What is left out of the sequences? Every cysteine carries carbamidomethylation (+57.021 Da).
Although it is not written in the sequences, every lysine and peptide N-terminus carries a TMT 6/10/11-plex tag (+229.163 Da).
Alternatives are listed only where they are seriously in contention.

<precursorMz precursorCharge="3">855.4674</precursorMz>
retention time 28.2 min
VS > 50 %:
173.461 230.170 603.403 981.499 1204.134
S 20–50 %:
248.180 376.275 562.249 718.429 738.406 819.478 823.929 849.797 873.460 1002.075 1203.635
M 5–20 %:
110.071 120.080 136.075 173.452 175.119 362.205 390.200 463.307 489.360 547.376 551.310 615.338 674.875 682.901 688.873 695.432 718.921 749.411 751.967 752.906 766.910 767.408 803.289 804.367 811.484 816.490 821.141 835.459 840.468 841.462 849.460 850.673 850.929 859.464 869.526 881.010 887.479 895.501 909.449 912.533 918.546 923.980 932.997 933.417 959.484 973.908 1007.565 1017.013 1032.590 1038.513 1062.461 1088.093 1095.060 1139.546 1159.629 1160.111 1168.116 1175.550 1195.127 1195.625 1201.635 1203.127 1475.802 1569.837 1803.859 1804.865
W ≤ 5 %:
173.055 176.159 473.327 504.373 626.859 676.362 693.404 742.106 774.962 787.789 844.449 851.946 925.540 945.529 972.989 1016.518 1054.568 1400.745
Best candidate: CGDLEEELKNVTN(deam)NLK
Match confidence: near certain
PTMs: deamidation on N13
Elemental formula: C101[13C]12H189N24[15N]3O37S
Theoretical neutral mass: 2563.3772 Da
Cleavages seen: 14 of 15
Precursor neutral mass: 2563.380 Da
Order not fixed by the main ion series: G2-D3
Peaks accounted for:
* 173.055 = internal GD
* 230.170 = cleaved tag
* 362.205 = a1+
* 376.275 = y1+
* 390.200 = b1+
* 489.360 = y2+
* 562.249 = b3+
* 603.403 = y3+
* 695.432 = y8++
* 718.429 = y4+
* 751.967 = y9++
* 766.910 = b9++
* 767.408 = b9++ isotope
* 804.367 = b5+
* 816.490 = y10++
* 819.478 = y5+
* 823.929 = b10++
* 849.460 = precursor-H2O+++
* 849.797 = precursor-NH3+++
* 873.460 = b11++
* 881.010 = y11++
* 918.546 = y6+
* 923.980 = b12++
* 933.417 = b6+
* 945.529 = y12++
* 972.989 = b13-NH3++
* 981.499 = b13++
* 1002.075 = y13++
* 1032.590 = y7+
* 1038.513 = b14++
* 1062.461 = b7+
* 1088.093 = y15++
* 1095.060 = b15++
* 1175.550 = b8+

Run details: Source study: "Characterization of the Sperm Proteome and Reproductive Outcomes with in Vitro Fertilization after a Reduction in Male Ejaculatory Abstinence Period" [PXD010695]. The sample is from Homo sapiens. The sample: material: sperm from semen; clinical group: normal. Protein digestion was performed with trypsin. The mass spectrometer used was Orbitrap Fusion, with HCD as the fragmentation method.